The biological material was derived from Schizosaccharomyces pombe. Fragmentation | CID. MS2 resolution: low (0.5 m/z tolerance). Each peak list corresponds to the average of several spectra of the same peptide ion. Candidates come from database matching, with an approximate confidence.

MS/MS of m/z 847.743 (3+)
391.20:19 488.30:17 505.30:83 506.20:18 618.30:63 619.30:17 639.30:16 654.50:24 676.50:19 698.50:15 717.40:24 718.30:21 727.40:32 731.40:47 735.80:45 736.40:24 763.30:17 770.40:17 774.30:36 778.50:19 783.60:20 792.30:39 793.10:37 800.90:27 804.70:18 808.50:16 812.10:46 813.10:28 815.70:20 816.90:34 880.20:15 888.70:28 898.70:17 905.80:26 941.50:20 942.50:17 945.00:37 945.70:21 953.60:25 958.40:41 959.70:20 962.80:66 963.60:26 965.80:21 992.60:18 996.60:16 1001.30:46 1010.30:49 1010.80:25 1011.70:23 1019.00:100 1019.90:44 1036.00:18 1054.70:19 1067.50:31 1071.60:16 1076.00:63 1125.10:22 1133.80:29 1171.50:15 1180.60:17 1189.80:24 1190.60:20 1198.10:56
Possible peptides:
#1 FVEHYSSTFDQELLNLINDEK (0.99)
Elemental formula: C114H169N27O39
Share of listed intensity explained: 40%
Backbone bonds with an ion: 9 of 20
Protein: Extragenic suppressor of kinetochore protein 1 (ekc1, O74511)
Residues: 615-635
Annotation:
391.20 19 y3
488.30 17 none
505.30 83 y4
506.20 18 y4 isotope
618.30 63 y5
619.30 17 y5 isotope
639.30 16 none
654.50 24 none
676.50 19 b5
698.50 15 none
717.40 24 none
718.30 21 none
727.40 32 none
731.40 47 y6
735.80 45 b12++
736.40 24 none
763.30 17 b6
770.40 17 none
774.30 36 none
778.50 19 none
783.60 20 none
792.30 39 b13++
793.10 37 none
800.90 27 none
804.70 18 none
808.50 16 none
812.10 46 none
813.10 28 none
815.70 20 none
816.90 34 none
880.20 15 none
888.70 28 none
898.70 17 none
905.80 26 b15++
941.50 20 y8-NH3
942.50 17 none
945.00 37 none
945.70 21 none
953.60 25 b16-H2O++
958.40 41 y8
959.70 20 none
962.80 66 b16++
963.60 26 none
965.80 21 none
992.60 18 none
996.60 16 none
1001.30 46 none
1010.30 49 none
1010.80 25 none
1011.70 23 none
1019.00 100 b17++
1019.90 44 none
1036.00 18 none
1054.70 19 none
1067.50 31 none
1071.60 16 y9
1076.00 63 b18++
1125.10 22 none
1133.80 29 b19++
1171.50 15 none
1180.60 17 none
1189.80 24 none
1190.60 20 none
1198.10 56 none